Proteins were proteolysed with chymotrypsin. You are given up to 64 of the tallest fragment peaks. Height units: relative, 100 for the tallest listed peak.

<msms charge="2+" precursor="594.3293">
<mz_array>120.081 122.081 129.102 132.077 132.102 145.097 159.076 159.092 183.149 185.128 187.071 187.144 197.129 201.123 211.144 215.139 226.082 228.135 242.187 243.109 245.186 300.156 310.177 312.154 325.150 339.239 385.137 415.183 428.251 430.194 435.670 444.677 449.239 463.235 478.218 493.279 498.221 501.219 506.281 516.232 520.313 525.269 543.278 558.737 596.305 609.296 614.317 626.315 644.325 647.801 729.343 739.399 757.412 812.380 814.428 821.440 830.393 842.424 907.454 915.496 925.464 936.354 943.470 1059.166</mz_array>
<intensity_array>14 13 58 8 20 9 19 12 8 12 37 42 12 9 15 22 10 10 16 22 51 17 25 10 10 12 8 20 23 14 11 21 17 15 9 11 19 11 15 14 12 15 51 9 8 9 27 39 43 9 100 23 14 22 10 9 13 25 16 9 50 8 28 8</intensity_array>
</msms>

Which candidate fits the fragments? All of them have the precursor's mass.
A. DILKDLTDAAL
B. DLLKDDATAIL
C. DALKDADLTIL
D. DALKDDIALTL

Best fit: C
b and y ion matches: 1 for A, 3 for B, 10 for C and 6 for D.

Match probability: 0.99
Interpreted peaks: 132.102 [y1], 245.186 [y2], 187.071 [b2], 300.156 [b3], 428.251 [b4], 543.278 [b5], 614.317 [b6], 729.343 [b7], 842.424 [b8], 943.470 [b9], 525.269 [b5-H2O], 596.305 [b6-H2O], 925.464 [b9-H2O], 463.235 [b9-H2O^2+], 159.076 [a2], 814.428 [a8], 415.183 [int DADL], 430.194 [int KDAD]